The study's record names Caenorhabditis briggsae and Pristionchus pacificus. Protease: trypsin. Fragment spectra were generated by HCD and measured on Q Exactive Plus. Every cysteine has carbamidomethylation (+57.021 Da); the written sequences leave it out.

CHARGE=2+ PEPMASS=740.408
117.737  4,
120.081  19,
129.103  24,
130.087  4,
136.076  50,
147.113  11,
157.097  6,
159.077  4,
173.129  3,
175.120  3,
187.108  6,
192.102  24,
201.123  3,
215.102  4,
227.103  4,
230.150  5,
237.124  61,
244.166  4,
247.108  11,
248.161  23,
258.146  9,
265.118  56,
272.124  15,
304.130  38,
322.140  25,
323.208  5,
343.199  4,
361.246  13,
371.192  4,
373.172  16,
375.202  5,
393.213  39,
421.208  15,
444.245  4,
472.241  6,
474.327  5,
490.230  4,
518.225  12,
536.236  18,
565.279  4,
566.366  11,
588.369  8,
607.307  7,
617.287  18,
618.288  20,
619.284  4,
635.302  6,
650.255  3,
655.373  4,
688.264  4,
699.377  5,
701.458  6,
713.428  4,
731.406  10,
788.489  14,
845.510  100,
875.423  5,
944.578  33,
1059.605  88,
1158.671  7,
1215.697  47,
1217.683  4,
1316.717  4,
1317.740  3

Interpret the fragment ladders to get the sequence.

The neutral mass is 1478.801 Da for the 2+ precursor at m/z 740.408.

In the y series, reading runs from the C-terminus and begins at water plus a proton (19.018):
y1 147.113: +128.095 = K
y2 248.161: +101.048 = T
y3 361.246: +113.085 = L/I
y4 474.327: +113.081 = L/I
y5 588.369: +114.042 = N
y6 701.458: +113.089 = L/I
y7 788.489: +87.031 = S
y8 845.510: +57.021 = G
y9 944.578: +99.068 = V
y10 1059.605: +115.027 = D
y11 1158.671: +99.066 = V
y12 1215.697: +57.026 = G
Final y -> MH+: 264.11 = a gap consistent with T + Y

For the b series, read from the N-terminus and start from a proton (1.007):
b2 265.118: +264.111 = a gap consistent with T + Y
b3 322.140: +57.022 = G
b4 421.208: +99.068 = V
b5 536.236: +115.028 = D
b6 635.302: +99.066 = V

So far the sequence reads {264.111}GVDVGSLNLLTK, with masses in place of the unread parts. L is written for L/I.

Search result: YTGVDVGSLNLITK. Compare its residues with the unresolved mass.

264.111 Da is YT, whose residues add up to 264.111.
The whole peptide comes to 1478.798 Da, against 1478.801 measured.

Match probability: 99%
Annotation: 129.10 is y_1-H2O, 130.09 is y_1-NH3, 136.08 is imm(Y), 147.11 is y_1, 157.10 is internal GV, 159.08 is internal TG, 173.13 is internal SL-CO, 187.11 is internal VD-CO, 201.12 is internal SL, 215.10 is internal VD, 230.15 is y_2-H2O, 237.12 is a_2, 247.11 is b_2-H2O, 248.16 is y_2, 258.15 is internal TGV, 265.12 is b_2, 272.12 is internal GVD, 304.13 is b_3-H2O, 322.14 is b_3, 361.25 is y_3, 371.19 is internal GVDV, 373.17 is internal TGVD, 393.21 is a_4, 421.21 is b_4, 474.33 is y_4, 518.23 is b_5-H2O, 536.24 is b_5, 588.37 is y_5, 607.31 is a_6, 635.30 is b_6, 701.46 is y_6, 731.41 is precursor-H2O++, 788.49 is y_7, 845.51 is y_8, 944.58 is y_9, 1059.61 is y_10, 1158.67 is y_11, 1215.70 is y_12